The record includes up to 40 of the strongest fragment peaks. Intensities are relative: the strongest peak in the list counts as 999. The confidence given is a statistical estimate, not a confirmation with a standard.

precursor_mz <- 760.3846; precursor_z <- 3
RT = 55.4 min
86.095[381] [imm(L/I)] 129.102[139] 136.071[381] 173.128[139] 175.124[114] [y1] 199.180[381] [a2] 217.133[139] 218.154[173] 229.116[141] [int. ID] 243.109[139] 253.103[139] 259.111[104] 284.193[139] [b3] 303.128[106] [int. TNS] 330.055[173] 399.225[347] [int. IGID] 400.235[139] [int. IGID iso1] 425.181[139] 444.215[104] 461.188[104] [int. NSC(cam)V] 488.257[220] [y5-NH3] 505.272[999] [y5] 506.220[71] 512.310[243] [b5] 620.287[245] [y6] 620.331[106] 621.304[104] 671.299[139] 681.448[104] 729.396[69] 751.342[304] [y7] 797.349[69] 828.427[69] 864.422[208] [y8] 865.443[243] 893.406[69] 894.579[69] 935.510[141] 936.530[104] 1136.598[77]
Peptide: IIGIDLGTTNSC(cam)VAIMDGTTAR, probability 90%
Modified residues: carbamidomethylation on C12 | Precursor error: +1.0 ppm | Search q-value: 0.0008 | Observed mass: 2278.132 Da

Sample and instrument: Digestion was done with trypsin.